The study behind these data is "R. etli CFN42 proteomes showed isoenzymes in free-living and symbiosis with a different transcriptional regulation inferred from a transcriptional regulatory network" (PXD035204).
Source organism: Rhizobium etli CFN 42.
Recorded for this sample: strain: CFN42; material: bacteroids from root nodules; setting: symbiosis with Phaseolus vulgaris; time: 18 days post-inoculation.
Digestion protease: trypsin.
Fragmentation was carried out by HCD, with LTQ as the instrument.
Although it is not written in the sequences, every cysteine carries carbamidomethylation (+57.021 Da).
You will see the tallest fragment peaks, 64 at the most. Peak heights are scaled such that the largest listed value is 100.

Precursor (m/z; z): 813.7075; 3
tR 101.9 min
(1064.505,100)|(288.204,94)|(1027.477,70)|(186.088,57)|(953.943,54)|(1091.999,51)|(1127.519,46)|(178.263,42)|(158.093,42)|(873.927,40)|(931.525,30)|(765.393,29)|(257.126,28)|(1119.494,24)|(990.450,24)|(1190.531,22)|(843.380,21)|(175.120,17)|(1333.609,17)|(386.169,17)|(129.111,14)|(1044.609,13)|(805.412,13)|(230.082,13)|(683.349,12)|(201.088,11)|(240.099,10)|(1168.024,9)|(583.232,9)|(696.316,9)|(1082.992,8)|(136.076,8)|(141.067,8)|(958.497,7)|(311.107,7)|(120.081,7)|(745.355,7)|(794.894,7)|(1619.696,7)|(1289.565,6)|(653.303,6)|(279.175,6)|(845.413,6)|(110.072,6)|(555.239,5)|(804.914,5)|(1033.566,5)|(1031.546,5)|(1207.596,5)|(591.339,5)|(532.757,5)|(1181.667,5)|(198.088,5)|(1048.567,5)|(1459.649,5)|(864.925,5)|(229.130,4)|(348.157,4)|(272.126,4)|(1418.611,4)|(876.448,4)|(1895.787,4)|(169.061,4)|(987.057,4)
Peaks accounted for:
175.120,y(1)+
288.204,y(2)+
765.393,y(6)+
1064.505,y(9)+
532.757,y(9)++
1333.609,y(12)+
745.355,y(13)++
794.894,y(14)++
845.413,y(15)++
873.927,y(16)++
953.943,y(17)++
1027.477,y(18)++
1091.999,y(19)++
1127.519,y(20)++
186.088,b(2)+
257.126,b(3)+
386.169,b(4)+
864.925,y(16)-H2O++
1082.992,y(19)-H2O++
169.061,b(2)-NH3+
240.099,b(3)-NH3+
158.093,a(2)+
229.130,a(3)+
201.088,internal AE
272.126,internal AAE
348.157,internal AEF
120.081,Imm-F
136.076,Imm-Y
Candidates: {"NAAEFCGTVRPGDPSDYQADIR": "99%"}
Modifications: only the fixed ones; Calculated monoisotopic mass: 2438.0921 Da; Matched intensity: 67%; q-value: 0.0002; Species: Rhizobium etli; Observed mass: 2438.101 Da; Residues whose order the peaks leave open: N1-A2, P11-D13, P14-D16, Y17-D20